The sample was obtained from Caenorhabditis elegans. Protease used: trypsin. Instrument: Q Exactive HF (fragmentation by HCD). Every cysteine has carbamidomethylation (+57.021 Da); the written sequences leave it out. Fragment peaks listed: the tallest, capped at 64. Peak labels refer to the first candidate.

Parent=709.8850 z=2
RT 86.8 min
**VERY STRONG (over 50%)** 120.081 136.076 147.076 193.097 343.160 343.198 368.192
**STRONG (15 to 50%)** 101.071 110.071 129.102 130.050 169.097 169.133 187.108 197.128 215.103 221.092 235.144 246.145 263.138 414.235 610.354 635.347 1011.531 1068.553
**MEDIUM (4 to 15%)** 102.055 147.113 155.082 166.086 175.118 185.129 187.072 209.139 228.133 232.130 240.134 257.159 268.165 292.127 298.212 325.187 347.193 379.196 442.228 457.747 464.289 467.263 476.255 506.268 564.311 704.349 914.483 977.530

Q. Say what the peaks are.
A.
147.08: y_1
246.15: y_2
343.20: y_3
414.24: y_4
610.35: y_6
977.53: y_10
215.10: b_2
343.16: b_3
442.23: b_4
130.05: y_1-17
228.13: y_2-18
325.19: y_3-18
187.11: a_2
240.13: int. PAA
268.17: int. VPA
368.19: int. PAAQ
464.29: int. PVAPV
564.31: int. PAAQPV
101.07: Imm-Q

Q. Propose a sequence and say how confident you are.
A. DVQVPAAQPVAPVQ
Conf.: near certain, 99%
Probable second peptide in the scan: GYEGPPIEEVAEK, 2+, precursor 709.35. Ions: y_1 147.11, b_2 221.09, y_3 347.19, y_6 704.35, y_8 914.48, y_9 1011.53, y_10 1068.55